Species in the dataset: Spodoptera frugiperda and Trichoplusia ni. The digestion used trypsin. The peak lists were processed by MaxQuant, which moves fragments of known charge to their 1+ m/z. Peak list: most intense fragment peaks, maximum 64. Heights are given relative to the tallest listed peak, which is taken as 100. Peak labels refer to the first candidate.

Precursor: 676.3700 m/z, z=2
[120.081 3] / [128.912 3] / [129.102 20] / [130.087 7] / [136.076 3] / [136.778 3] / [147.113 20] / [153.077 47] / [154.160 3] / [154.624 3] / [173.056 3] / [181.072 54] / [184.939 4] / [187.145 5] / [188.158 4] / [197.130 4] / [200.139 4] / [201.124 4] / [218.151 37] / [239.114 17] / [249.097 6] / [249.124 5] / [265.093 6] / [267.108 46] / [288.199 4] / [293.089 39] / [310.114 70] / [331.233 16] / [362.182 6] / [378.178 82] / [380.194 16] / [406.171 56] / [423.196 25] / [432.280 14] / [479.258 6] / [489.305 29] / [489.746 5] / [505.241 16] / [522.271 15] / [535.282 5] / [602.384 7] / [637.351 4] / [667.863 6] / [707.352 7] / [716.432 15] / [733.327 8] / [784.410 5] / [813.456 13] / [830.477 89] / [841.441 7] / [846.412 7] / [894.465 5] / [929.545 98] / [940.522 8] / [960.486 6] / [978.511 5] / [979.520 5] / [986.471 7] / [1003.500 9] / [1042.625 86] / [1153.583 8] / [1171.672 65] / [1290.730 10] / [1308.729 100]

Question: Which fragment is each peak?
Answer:
  147.11 y_1
  218.15 y_2
  331.23 y_3
  432.28 y_4
  489.31 y_5
  602.38 y_6
  716.43 y_7
  830.48 y_8
  929.55 y_9
  1042.63 y_10
  1171.67 y_11
  181.07 b_1
  310.11 b_2
  423.20 b_3
  522.27 b_4
  129.10 y_1-H2O
  130.09 y_1-NH3
  200.14 y_2-H2O
  201.12 y_2-NH3
  813.46 y_8-NH3
  733.33 b_6-NH3
  846.41 b_7-NH3
  1003.50 b_9-H2O
  153.08 a_1
  667.86 p-NH3(2+)

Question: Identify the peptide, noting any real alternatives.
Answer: [+43.0058]-HELVNNLGTIAK
ID confidence: very likely